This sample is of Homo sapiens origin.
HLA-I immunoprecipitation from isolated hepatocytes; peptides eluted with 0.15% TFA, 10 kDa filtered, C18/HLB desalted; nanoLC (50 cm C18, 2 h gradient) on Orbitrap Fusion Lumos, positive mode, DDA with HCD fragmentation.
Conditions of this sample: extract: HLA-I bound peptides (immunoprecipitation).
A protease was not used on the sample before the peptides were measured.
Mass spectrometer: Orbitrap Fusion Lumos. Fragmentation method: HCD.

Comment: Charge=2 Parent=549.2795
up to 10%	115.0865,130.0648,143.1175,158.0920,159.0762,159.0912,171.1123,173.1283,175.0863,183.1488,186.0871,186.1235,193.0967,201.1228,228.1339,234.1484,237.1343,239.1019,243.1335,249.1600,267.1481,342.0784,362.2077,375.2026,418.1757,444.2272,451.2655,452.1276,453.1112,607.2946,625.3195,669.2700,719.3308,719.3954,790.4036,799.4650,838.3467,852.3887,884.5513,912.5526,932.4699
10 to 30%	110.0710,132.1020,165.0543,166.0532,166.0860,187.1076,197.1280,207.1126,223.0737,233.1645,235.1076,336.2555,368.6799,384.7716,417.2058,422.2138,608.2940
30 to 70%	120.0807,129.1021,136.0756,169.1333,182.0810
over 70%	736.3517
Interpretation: NAVHWQPVF
Confidence: 99%
Modified residues: none; Formula: C53H72N14O12; Error: -0.9 ppm; Matched intensity: 34%; Bonds covered: 6 of 8; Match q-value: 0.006; From protein: Elongator complex protein 2 (ELP2, Q6IA86); Position in protein: 287-295; Species: Homo sapiens; Observed mass: 1096.544 Da
Peak labels:
  110.07 imm. H
  120.08 imm. F
  158.09 a2
  159.09 imm. W
  166.09 y1
  186.09 b2
  267.15 b3-H2O
  362.21 y3
  368.68 b6++
  417.21 b7++
  422.21 b4
  608.29 b5
  719.33 b6-NH3
  736.35 b6
  932.47 b8